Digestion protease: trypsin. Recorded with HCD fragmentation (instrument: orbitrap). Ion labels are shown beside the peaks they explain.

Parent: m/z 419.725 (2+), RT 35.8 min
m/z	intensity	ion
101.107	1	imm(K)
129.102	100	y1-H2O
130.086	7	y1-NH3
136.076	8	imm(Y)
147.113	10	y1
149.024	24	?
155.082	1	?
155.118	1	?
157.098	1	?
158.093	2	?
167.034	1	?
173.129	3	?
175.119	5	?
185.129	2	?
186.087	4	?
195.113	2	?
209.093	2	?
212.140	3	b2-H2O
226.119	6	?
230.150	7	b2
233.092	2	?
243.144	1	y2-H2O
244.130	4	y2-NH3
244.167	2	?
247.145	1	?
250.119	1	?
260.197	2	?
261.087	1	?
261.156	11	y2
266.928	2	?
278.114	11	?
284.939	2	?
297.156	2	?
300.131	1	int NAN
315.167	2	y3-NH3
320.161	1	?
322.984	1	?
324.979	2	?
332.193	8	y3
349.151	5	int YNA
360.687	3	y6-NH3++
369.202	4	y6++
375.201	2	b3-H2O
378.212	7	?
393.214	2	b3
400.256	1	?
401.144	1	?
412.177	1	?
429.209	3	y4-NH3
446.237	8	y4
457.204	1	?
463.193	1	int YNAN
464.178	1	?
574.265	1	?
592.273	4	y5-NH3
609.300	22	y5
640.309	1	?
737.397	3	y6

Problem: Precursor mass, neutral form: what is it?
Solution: M = (m/z − 1.00728) × 2 = 837.435 Da.

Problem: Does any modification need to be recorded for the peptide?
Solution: No modification to report.

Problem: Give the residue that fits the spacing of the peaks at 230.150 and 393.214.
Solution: The interval measures 163.064 and matches tyrosine (Y), residue mass 163.063.

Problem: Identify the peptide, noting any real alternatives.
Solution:
  TKYNANK (prob. 99%)

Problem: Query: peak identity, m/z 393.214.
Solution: m/z 393.214 represents b3, namely the first 3 residues (TKY), charge 1+.